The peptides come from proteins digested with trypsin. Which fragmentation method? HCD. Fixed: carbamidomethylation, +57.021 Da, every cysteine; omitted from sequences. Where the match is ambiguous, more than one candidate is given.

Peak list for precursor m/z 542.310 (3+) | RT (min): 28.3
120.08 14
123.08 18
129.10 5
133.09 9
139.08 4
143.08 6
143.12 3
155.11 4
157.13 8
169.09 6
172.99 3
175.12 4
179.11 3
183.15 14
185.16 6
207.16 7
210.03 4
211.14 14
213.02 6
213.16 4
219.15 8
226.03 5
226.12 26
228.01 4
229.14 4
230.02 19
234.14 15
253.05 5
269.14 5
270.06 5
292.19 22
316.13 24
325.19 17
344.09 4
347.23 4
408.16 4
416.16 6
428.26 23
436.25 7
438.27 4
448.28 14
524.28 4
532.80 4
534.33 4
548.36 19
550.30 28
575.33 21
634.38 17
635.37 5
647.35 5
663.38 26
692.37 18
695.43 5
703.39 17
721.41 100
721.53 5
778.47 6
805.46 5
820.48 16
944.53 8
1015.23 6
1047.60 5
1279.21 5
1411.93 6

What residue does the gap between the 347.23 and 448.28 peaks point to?
The observed gap, 101.05, agrees with the residue mass of threonine (T), 101.05.

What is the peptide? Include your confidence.
AAPQPLNLVSSVTLSK
Probability: 0.90

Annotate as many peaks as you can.
y2+ +SK 234.14 | y3+ +L 347.23 | y4+ +T 448.28 | y6+ +SV 634.38 | y7+ +S 721.41 | y8+ +V 820.48 | y10+ +NL 1047.60 | b2+ +AA 143.08 | b7+ 692.37 | b8+ +L 805.46 | y1-H2O+ 129.10 | PLN internal 325.19 | PQPL internal 436.25 | PLNL internal 438.27 | PQPLN internal 550.30 | PQPLNL internal 663.38

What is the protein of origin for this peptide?
Forkhead box protein P1 (FOXP1, Q9H334), residues 378 to 393.

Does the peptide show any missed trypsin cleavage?
Count: 0.